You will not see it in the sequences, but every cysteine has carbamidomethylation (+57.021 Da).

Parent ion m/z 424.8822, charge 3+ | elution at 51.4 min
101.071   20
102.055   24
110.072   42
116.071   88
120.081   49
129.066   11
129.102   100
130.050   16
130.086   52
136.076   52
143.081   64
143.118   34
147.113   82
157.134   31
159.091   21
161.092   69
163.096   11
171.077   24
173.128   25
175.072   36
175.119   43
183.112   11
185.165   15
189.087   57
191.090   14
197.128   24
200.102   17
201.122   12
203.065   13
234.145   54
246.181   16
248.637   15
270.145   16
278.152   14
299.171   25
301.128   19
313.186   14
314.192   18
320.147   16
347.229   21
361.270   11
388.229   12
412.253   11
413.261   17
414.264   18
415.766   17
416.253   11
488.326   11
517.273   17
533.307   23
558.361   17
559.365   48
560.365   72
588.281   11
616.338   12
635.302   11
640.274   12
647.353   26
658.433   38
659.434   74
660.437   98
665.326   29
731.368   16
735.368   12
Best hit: QLYHDVENVR [0.90]
Modifications: none
Molecular formula: C55H85N17O18
Precursor error: -0.8 ppm
Matched intensity: 14%
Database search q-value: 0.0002
Precursor neutral mass: 1271.625 Da
Order taken from the database: Q1-H4, N8-V9
Explained peaks:
y1+	175.119
y3+	388.229
y4+	517.273
y5+	616.338
y6+	731.368
b5-NH3+	640.274
b5-H2O++	320.147
a1+	101.071
imm E	102.055
imm H	110.072
imm Y	136.076

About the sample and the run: The sample material stems from Mus musculus. Experimental condition: genotype: wild type; material: lung; extract: integral membrane fraction (carbonate-extracted); time: adult. Digest: trypsin.